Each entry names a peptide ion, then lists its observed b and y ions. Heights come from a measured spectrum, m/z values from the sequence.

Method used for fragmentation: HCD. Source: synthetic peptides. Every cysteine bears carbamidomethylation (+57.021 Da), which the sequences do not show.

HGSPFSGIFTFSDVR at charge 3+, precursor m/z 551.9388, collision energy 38
175.119	180	y1
195.088	120	b2
274.187	999	y2
282.120	190	b3
307.140	20	b6^2
312.161	10	y5^2
379.172	80	b4
389.214	30	y3
476.246	190	y4
526.241	90	b5
613.273	30	b6
623.315	380	y5
670.294	509	b7
724.362	420	y6
783.378	220	b8
871.431	350	y7
930.447	20	b9

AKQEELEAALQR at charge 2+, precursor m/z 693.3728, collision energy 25
175.119	230	y1
200.139	899	b2
303.178	200	y2
328.198	460	b3
400.735	10	y7^2
416.262	300	y3
457.241	230	b4
487.299	360	y4
558.336	639	y5
586.283	260	b5
593.807	390	y10^2
657.854	450	y11^2
687.378	819	y6
699.367	280	b6
800.462	659	y7
828.410	220	b7
899.447	150	b8
929.505	569	y8
970.484	150	b9
1058.548	839	y9
1083.568	90	b10
1186.606	999	y10
1211.627	80	b11

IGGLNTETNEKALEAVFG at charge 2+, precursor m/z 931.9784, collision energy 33
171.113	280	b2
223.108	979	y2
228.134	999	b3
322.176	50	y3
341.218	130	b4
393.213	30	y4
455.261	150	b5
539.282	140	y10^2
556.309	90	b6
579.293	30	b11^2
614.812	160	b12^2
671.354	20	b13^2
685.352	150	b7
735.875	60	b14^2
771.394	110	b15^2
786.399	160	b8
820.928	20	b16^2
834.472	30	y8
900.442	50	b9
1029.485	170	b10
1077.557	20	y10
1157.580	40	b11
1178.605	30	y11
1228.617	180	b12
1307.648	20	y12
1341.701	80	b13
1470.743	50	b14
1541.781	40	b15
1640.849	20	b16